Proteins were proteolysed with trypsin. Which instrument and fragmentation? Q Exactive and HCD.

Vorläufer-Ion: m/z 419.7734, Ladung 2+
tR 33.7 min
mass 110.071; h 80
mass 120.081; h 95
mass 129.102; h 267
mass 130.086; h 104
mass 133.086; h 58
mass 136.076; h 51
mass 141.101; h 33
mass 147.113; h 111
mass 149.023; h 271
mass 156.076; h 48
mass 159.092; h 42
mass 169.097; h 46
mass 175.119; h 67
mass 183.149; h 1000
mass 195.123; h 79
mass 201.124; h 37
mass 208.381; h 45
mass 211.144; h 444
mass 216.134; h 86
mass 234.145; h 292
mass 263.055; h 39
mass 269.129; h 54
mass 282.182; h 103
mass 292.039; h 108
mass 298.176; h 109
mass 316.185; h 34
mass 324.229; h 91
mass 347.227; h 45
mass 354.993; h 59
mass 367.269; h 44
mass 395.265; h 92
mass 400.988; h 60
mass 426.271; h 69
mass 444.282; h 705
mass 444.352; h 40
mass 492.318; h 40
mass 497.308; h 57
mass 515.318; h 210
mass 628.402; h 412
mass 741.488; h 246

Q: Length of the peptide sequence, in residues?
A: The peptide has 8 residues.

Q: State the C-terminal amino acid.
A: K = lysine.

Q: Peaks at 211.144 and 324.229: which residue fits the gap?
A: The observed gap, 113.085, agrees with the residue mass of leucine or isoleucine (L/I), 113.084.

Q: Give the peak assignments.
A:
| m/z | ion |
|---|---|
| 147.113 | y1 +K |
| 234.145 | y2 +S |
| 347.227 | y3 +L |
| 444.282 | y4 +P |
| 515.318 | y5 +A |
| 628.402 | y6 +L |
| 741.488 | y7 +L |
| 211.144 | b2 +PL |
| 324.229 | b3 +L |
| 395.265 | b4 +A |
| 492.318 | b5 +P |
| 129.102 | y1-H2O |
| 130.086 | y1-NH3 |
| 216.134 | y2-H2O |
| 426.271 | y4-H2O |
| 497.308 | y5-H2O |
| 183.149 | a2 |
| 367.269 | a4 |
| 141.101 | internal AP-CO |
| 169.097 | internal AP |
| 201.124 | internal LS |
| 282.182 | internal LAP |
| 298.176 | internal PLS |

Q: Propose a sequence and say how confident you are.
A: PLLAPLSK
ID confidence: high